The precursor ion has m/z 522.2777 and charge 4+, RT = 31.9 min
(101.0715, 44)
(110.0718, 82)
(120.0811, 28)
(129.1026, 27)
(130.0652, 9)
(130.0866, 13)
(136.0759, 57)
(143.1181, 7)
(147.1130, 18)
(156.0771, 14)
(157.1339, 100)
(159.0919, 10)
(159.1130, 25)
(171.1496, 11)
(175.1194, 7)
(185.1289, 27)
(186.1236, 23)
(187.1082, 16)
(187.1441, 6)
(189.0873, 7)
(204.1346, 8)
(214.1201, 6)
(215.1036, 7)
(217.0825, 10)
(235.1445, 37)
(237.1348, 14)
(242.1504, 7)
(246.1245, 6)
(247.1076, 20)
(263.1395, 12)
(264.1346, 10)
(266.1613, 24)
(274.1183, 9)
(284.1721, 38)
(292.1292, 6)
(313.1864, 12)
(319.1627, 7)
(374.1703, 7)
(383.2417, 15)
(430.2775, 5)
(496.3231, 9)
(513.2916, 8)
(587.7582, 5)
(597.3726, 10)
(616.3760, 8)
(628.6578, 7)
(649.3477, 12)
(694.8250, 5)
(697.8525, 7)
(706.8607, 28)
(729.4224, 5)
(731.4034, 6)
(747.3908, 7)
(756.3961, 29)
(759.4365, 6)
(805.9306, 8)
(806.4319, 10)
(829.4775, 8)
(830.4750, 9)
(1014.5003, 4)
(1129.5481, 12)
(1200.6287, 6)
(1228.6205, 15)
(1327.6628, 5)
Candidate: ALQYVVDNDRDSLTIVHK (confidence 0.99)
Molecular formula: C91H148N26O30
Calculated mass: 2085.0855 Da
Intensity explained: 67%
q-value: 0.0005
Fragment ions: 101.0715 (imm. Q), 110.0718 (imm. H), 129.1026 (y1-H2O+), 130.0866 (y1-NH3+), 136.0759 (imm. Y), 147.1130 (y1+), 157.1339 (a2+), 185.1289 (b2+), 187.1082 (int. VD-CO), 215.1036 (int. VD), 235.1445 (int. YV-CO), 237.1348 (int. VH), 242.1504 (int. LQ), 263.1395 (int. YV), 264.1346 (int. QY-CO), 266.1613 (y2-H2O+), 284.1721 (y2+), 292.1292 (int. QY), 313.1864 (b3+), 383.2417 (y3+), 496.3231 (y4+), 597.3726 (y5+), 649.3477 (y11++), 697.8525 (y12-H2O++), 706.8607 (y12++), 747.3908 (y13-H2O++), 756.3961 (y13++), 805.9306 (y14++), 806.4319 (y14++ 13C)

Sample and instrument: The peptides result from digestion with trypsin. How were the spectra acquired? On Q Exactive HF, using HCD.